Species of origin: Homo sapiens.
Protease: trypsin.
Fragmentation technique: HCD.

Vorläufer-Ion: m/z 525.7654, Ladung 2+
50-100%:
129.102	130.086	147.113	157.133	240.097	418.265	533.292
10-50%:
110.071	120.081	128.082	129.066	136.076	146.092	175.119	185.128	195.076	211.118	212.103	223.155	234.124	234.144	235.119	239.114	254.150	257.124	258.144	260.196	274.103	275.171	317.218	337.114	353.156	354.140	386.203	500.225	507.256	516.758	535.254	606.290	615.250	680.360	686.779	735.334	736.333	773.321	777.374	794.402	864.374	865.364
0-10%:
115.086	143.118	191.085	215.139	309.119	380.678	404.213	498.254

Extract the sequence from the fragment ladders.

Taking the precursor at m/z 525.7654 with its charge of 2+, we get a neutral mass of 1049.516 Da.

y-ion series, C-terminus onward, starting at 19.018 (water plus a proton):
y1 147.113: +128.095 = K
y2 260.196: +113.083 = L/I
y3 317.218: +57.022 = G
y4 418.265: +101.047 = T
y5 533.292: +115.027 = perhaps D
y6 680.360: +147.068 = F
y7 794.402: +114.042 = N
Going from the last y ion to the whole peptide (MH+): 256.12 = perhaps Q + Q

Putting the steps together: (256.12 Da)NF(115.027 Da)TGLK. This is not a full sequence. Any L could be I.

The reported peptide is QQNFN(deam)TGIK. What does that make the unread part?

256.12: QQ, 256.117 by calculation
115.027: N(deam), 115.027 by calculation
The whole peptide comes to 1049.514 Da, against 1049.516 measured.

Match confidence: 99%
Assigned peaks: 418.265 is y4, 533.292 is y5, 129.102 is y1-18, 147.113 is y1, 240.097 is b2-17, 130.086 is y1-17, 516.758 is prec-18^2, 317.218 is y3, 794.402 is y7, 354.140 is b3-17, 680.360 is y6, 773.321 is b7-18, 615.250 is b5-18, 120.081 is imm(F), 239.114 is b2-18, 258.144 is y5-18^2, 260.196 is y2, 500.225 is b4-18, 777.374 is y7-17, 274.103 is internal N(deam)TG, 353.156 is b3-18, 257.124 is b2